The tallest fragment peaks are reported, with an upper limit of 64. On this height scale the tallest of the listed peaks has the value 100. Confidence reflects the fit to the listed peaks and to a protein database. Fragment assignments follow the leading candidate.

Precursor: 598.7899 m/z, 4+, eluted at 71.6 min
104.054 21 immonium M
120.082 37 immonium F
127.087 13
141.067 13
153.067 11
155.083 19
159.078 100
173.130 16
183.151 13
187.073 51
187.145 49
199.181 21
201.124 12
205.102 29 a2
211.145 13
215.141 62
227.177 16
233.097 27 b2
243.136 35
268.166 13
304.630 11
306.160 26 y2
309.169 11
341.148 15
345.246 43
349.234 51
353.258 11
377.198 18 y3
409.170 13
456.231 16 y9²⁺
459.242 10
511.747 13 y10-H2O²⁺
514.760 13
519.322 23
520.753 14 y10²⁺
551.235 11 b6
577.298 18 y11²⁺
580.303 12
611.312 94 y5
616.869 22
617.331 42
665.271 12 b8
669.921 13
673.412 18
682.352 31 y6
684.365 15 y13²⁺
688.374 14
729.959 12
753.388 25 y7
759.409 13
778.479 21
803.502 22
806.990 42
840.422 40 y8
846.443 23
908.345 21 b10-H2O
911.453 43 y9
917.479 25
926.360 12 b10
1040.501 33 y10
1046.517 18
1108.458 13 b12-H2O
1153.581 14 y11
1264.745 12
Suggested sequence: MTGGGFGGC(cam)TVTLLEASAAPHAMR - near certain, 99%
Mods: carbamidomethylation on C9 | Mass error: +7.2 ppm | Intensity explained: 38% | Backbone bonds with an ion: 14 of 23 | Species: Homo sapiens

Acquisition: The sample derives from Homo sapiens. The sample: extract: whole proteome; method: triplex SILAC (light/medium/heavy), basic reversed-phase fractionation, Q Exactive; silac mix: light DMSO, medium lenalidomide 1 uM, heavy lenalidomide 10 uM; fraction: 17. Peptides were generated by digestion with trypsin. Dissociation method: HCD.